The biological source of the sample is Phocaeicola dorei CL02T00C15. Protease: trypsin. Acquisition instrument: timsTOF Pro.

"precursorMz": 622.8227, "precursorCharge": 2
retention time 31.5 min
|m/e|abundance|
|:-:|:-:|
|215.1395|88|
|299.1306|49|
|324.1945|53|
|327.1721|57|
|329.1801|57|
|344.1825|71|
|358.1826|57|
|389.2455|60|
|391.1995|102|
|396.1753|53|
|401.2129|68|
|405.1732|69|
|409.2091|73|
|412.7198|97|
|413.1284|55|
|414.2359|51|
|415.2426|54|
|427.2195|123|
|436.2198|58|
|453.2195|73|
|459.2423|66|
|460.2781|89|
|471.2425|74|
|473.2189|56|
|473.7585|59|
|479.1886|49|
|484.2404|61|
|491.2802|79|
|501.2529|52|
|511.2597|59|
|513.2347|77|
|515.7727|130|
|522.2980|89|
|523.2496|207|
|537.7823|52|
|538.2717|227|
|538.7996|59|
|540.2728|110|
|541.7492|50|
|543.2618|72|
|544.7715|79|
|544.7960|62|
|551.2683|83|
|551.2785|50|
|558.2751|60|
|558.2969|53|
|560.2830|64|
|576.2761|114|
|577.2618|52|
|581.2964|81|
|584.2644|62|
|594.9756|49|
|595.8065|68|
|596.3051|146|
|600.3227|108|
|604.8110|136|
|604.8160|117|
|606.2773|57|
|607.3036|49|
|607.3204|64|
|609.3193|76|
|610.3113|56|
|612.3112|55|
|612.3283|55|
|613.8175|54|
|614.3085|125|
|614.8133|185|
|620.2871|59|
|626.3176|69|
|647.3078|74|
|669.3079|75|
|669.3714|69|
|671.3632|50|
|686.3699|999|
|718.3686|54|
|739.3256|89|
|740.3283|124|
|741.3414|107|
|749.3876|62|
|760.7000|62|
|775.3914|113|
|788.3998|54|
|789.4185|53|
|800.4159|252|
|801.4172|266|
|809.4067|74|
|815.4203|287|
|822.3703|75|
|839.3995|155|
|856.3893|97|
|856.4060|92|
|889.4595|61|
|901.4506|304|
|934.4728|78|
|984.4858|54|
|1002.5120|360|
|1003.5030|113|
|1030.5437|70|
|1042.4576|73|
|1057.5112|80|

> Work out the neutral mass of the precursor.
1243.631 Da, where the mass equals 2 times (m/z − 1.00728).

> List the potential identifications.
ELTTNPEALEK (prob. 0.99)

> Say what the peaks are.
{"389.2455": "y3 +LEK", "460.2781": "y4 +A", "686.3699": "y6 +PE", "800.4159": "y7 +N", "1002.5120": "y9 +TT", "558.2969": "y10^2+ +L", "344.1825": "b3 +ELT", "856.4060": "b8", "427.2195": "b4-18", "215.1395": "a2", "613.8175": "p-18^2+", "614.3085": "p-17^2+", "614.8133": "p-17^2+ M+1"}

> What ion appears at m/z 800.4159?
Ion: y7. m/z: 800.4159. Corresponds to the last 7 residues (NPEALEK), charge 1+.